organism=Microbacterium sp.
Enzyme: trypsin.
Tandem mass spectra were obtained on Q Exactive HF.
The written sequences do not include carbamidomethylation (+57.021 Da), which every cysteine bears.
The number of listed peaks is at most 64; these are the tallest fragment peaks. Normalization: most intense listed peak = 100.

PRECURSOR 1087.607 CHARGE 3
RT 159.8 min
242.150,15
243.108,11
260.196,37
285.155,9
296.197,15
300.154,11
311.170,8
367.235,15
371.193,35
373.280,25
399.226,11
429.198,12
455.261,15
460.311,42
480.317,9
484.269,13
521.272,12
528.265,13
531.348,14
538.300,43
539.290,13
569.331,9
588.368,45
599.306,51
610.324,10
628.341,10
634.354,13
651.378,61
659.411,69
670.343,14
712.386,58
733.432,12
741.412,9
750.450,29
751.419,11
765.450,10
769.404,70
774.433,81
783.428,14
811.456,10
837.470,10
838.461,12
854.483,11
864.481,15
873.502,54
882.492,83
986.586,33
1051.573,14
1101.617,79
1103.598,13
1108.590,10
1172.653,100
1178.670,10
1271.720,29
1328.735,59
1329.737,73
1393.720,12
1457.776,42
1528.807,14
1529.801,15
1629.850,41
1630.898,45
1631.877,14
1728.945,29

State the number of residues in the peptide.
The peptide is 34 residues long.

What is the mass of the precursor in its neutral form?
Multiplying (m/z − 1.00728) by 3 gives a neutral mass of 3259.799 Da.

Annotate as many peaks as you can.
y2 +LK (260.196); y3 +I (373.280); y4 +S (460.311); y5 +A (531.348); y6 +G (588.368); y7 +A (659.411); y8 +D (774.433); y9 +V (873.502); y10 +L (986.586); y11 +D (1101.617); y12 +A (1172.653); y13 +V (1271.720); y14 +G (1328.735); y15 +E (1457.776); y16 +A (1528.807); y17 +T (1629.850); y18 +V (1728.945); b3 +AVA (242.150); b4 +E (371.193); b5 +L (484.269); b6 +D (599.306); b7 +L (712.386); b8 +G (769.404); b9 +L (882.492); b9-H2O (864.481); a8 (741.412); parent 2+ (1630.898); internal AGN (243.108); internal GNI (285.155); internal PVV (296.197); internal VAE (300.154); internal GLPV (367.235); internal LDLG (399.226); internal AELD (429.198); internal PVVAGN (538.300); y14 iso1 (1329.737); y16 iso1 (1529.801)

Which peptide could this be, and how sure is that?
  AVAELDLGLPVVAGNIVTAEGVADLVDAGASILK (confidence 0.99)

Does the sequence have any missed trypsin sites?
Zero missed sites.

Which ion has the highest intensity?
The ion y12 accounts for m/z 1172.653: the last 12 residues (ADLVDAGASILK), charge 1+.

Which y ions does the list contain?
y2, y3, y4, y5, y6, y7, y8, y9, y10, y11, y12, y13, y14, y15, y16, y17 and y18.

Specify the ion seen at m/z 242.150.
That's b3 at m/z 242.150, in other words the first 3 residues (AVA), charge 1+.